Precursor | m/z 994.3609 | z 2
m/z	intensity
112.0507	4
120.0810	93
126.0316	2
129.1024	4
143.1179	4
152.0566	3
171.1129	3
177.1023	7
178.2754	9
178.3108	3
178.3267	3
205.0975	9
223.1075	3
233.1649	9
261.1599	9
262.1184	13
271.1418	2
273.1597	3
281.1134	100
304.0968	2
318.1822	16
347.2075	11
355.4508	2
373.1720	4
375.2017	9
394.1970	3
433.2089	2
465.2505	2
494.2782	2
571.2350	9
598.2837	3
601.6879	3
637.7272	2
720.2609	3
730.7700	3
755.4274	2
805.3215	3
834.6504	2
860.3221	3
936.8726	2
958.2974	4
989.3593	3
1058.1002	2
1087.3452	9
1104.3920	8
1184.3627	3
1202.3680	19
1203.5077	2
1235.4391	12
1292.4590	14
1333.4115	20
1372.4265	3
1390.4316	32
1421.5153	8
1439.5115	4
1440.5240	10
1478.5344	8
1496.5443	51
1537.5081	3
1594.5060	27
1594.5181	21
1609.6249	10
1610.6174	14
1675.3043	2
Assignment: KEDS(+79.97)ESSDEDMGFGLFD
P(correct): 0.45
Alternatives: KEDSES(+79.97)SDEDMGFGLFD, 0.30; KEDSESS(+79.97)DEDMGFGLFD, 0.20
The doubt is over which residue is modified.
Source protein: Large ribosomal subunit protein P2 (A0A913Y944); Protein's organism: Exaiptasia diaphana; Neutral mass: 1986.707 Da
Peaks accounted for, assuming the first:
281.1134: y_2
394.1970: y_3
598.2837: y_5
373.1720: b_3
958.2974: b_8
1087.3452: b_9
1202.3680: b_10
601.6879: b_10^2
1333.4115: b_11
1390.4316: b_12
1537.5081: b_13
1594.5181: b_14
433.2089: y_4-H2O
571.2350: b_5-H3PO4
860.3221: b_8-H3PO4
989.3593: b_9-H3PO4
1104.3920: b_10-H3PO4
1184.3627: b_10-H2O
1235.4391: b_11-H3PO4
1292.4590: b_12-H3PO4
1372.4265: b_12-H2O
1439.5115: b_13-H3PO4
720.2609: b_13-H3PO4^2
1496.5443: b_14-H3PO4
1609.6249: b_15-H3PO4
805.3215: b_15-H3PO4^2
143.1179: int(GL-CO)
171.1129: int(GL)
177.1023: int(GF-CO)
205.0975: int(GF)
233.1649: int(LF-CO)
261.1599: int(LF)
262.1184: int(GFG)
304.0968: int(DMG)
318.1822: int(FGL)
375.2017: int(GFGL)
465.2505: int(FGLF)
120.0810: Imm-F
1610.6174: b_15-H3PO4 iso1

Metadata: Taxon: Exaiptasia diaphana. Experimental condition: material: whole anemones; extract: TiO2 phosphopeptide enrichment after high pH fractionation. Proteins were cut into peptides with trypsin. Peaks come from MaxQuant's processed lists, in which most multiply charged fragments are given as 1+.